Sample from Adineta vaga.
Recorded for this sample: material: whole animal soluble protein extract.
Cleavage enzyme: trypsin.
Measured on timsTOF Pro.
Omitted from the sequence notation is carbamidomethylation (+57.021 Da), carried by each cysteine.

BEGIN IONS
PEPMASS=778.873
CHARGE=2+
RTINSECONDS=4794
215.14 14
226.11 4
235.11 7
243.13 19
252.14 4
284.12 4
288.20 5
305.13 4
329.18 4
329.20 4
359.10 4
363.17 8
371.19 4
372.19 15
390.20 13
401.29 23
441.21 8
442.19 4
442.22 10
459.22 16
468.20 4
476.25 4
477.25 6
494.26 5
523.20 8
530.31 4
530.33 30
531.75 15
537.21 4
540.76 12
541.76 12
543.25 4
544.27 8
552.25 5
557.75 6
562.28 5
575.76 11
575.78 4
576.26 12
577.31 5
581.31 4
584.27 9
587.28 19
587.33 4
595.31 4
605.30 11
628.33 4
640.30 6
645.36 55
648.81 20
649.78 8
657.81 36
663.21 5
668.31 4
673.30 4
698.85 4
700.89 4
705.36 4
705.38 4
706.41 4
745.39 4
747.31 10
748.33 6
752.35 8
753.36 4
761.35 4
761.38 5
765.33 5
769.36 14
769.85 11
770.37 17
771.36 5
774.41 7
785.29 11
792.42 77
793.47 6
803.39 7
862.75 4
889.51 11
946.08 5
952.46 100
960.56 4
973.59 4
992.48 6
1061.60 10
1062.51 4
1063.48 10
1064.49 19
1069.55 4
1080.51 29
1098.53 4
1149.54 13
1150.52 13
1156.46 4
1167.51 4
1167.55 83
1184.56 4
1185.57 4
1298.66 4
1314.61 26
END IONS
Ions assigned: a2 (215.14), b2 (243.13), y2 (288.20), FSQ internal (363.17), b3-H2O (372.19), b3 (390.20), y3 (401.29), b4-H2O (459.22), LFSQ internal (476.25), FSQC internal (523.20), y4 (530.33), y8-H2O²⁺ (531.75), y8²⁺ (540.76), y9-NH3²⁺ (575.76), y9-NH3²⁺ M+1 (576.26), y9²⁺ (584.27), b5-H2O (587.28), b5 (605.30), y5-NH3 (628.33), y5 (645.36), y10-H2O²⁺ (648.81), y10²⁺ (657.81), b6-H2O (747.31), b6 (765.33), precursor-NH3²⁺ (770.37), y6-H2O (774.41), y6 (792.42), y7 (952.46), y8-H2O (1062.51), y8-NH3 (1063.48), y8 (1080.51), y9-H2O (1149.54), y9-NH3 (1150.52), b9 (1156.46), y9 (1167.55), y10 (1314.61)
Best hit: ELFSQCFDELIR
Posterior probability: 99%
Elemental formula: C69H105N17O22S
Calculated monoisotopic mass: 1555.7341 Da
Matched intensity: 68%
Order taken from the database: E1-L2, I11-R12